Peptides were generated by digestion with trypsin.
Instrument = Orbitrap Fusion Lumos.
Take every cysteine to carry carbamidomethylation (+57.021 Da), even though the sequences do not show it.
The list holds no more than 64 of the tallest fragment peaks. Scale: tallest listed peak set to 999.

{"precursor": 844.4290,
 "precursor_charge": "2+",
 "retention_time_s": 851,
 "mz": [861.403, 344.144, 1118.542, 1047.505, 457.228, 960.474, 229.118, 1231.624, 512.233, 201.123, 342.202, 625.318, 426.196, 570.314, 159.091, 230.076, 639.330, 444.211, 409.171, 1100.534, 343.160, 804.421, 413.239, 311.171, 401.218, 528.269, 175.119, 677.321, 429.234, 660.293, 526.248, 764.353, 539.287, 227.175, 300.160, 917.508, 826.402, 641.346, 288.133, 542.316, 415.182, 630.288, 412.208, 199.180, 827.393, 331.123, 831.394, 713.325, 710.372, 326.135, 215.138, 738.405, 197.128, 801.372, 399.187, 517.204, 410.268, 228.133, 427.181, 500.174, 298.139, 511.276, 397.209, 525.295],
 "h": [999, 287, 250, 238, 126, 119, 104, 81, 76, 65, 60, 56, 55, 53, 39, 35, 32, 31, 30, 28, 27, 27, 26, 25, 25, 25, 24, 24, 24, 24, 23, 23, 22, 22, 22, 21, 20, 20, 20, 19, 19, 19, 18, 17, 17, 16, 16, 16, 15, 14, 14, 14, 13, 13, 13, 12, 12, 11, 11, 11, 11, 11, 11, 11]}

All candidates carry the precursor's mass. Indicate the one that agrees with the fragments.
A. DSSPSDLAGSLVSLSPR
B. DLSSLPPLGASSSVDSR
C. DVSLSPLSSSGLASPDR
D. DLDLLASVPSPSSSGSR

D
Matched b and y ion counts: 1 for A, 3 for B, 1 for C and 13 for D.

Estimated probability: 0.99
Fragment assignments: y9 861.403, b3 344.144, y12 1118.542, y11 1047.505, b4 457.228, y10 960.474, b2 229.118, y13 1231.624, a2 201.123, int. LDL 342.202, b5 570.314, y12-H2O 1100.534, int. DLLA 413.239, y1 175.119, y7 677.321, a4 429.234, y7-NH3 660.293, y8 764.353, int. LL 227.175, b6 641.346, a5 542.316, int. LL-CO 199.180, b7-H2O 710.372, b3-H2O 326.135, int. VP 197.128